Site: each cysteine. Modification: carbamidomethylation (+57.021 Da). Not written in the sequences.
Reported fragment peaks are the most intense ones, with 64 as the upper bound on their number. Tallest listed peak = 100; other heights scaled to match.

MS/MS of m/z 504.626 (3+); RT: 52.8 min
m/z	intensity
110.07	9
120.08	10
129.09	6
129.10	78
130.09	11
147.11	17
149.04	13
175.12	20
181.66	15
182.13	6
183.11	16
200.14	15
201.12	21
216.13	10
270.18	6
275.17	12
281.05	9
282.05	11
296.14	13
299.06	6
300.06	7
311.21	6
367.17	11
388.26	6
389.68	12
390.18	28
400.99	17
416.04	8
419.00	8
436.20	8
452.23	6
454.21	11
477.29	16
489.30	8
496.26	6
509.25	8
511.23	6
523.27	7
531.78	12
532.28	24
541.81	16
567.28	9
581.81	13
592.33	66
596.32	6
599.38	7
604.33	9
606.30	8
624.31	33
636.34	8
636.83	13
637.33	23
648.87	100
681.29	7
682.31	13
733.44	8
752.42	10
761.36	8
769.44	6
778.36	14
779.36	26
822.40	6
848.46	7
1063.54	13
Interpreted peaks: y1 +R at 175.12; y7 at 769.44; y9++ +AL at 477.29; y10++ +E at 541.81; y11++ +T at 592.33; y12++ +L at 648.87; b2 +SK at 216.13; y7-NH3 at 752.42; b3-H2O at 311.21
Possible identities:
1) SKLTEALAQAPARR - good
PTMs: none
Molecular formula: C64H114N22O20
Calculated monoisotopic mass: 1510.8580 Da
Matched intensity: 26%
Bond coverage: 6 of 13
Source protein: Biotin-dependent acetyl-/propionyl-coenzyme A carboxylase beta6 subunit (accD6, P9WQH5)
Position in protein: 452-465
Looks chimeric with: ASHASLGVQVTNDKDTLGAK/4 at m/z 503.77, with y1 at 147.11; y3 at 275.17; b3 at 296.14; b4 at 367.17; y4 at 388.26; b5 at 454.21; y5 at 489.30; y6 at 604.33; b7 at 624.31

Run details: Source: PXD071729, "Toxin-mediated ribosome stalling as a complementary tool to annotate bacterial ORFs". This one is from Mycobacterium tuberculosis H37Rv. Protease: trypsin. Acquisition instrument: Orbitrap Eclipse.